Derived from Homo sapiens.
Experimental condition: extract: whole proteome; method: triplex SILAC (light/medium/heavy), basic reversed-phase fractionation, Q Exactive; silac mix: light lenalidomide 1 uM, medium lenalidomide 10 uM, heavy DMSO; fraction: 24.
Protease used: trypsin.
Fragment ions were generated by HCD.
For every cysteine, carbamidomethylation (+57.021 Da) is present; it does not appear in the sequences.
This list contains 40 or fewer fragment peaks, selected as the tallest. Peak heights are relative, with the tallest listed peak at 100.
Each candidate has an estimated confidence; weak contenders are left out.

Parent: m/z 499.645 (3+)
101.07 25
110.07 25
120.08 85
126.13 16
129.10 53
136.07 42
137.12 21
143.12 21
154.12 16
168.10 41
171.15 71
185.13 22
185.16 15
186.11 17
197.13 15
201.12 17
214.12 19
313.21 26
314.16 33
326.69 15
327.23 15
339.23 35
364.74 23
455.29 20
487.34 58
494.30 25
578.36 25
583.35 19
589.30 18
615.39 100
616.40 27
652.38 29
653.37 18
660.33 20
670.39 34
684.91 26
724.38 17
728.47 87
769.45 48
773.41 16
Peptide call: KNVIQSVLQAIRK - 0.99
Elemental formula: C66H121N21O18 | Monoisotopic mass: 1495.9198 Da | Share of listed intensity explained: 48% | Cleavages seen: 8 of 12 | Protein's organism: Homo sapiens | Neutral mass: 1495.913 Da | Order taken from the database: N2-V3, A10-K13
Fragment ions: 487.34 = y4 | 615.39 = y5 | 728.47 = y6 | 364.74 = y6^2+ | 578.36 = y10^2+ | 684.91 = y12^2+ | 455.29 = b4 | 583.35 = b5 | 670.39 = b6 | 769.45 = b7 | 129.10 = y1-18 | 652.38 = b6-18 | 326.69 = b6-18^2+ | 185.13 = AI internal | 214.12 = NV internal | 101.07 = imm(Q)